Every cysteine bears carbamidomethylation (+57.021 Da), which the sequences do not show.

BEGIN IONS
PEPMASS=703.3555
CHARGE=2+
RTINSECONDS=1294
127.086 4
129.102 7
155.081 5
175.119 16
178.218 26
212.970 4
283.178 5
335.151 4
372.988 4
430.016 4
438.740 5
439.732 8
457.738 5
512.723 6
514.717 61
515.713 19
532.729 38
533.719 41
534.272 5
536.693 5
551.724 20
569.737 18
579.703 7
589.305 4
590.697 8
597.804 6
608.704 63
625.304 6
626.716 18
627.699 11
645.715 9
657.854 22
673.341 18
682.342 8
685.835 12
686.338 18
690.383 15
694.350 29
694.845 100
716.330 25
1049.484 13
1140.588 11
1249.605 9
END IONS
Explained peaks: a2 (127.086); b2 (155.081); y1 (175.119); int(PGK) (283.178); y2 (335.151); b6 (534.272); y9-NH3++ (589.305); y9++ (597.804); b7-NH3 (673.341); b7 (690.383); parent-H2O++ (694.350); parent-NH3++ (694.845); y5 (716.330); y8-NH3 (1049.484)
ID: GPGKGHRPFHCR (confident)
PTMs: only the fixed ones
Elemental formula: C60H92N24O14S
Calculated monoisotopic mass: 1404.6946 Da
Mass error: +1.3 ppm
Explained intensity: 34%
Bond coverage: 6 of 11
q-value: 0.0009
Measured neutral mass: 1404.696 Da

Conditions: Organism: Macaca mulatta. The sample: material: depleted plasma; health: cortical injury of primary motor cortex; time: 14 days after injury (before second infusion). Digest: trypsin. For these measurements the instrument was Orbitrap Fusion Lumos and fragmentation was done by HCD.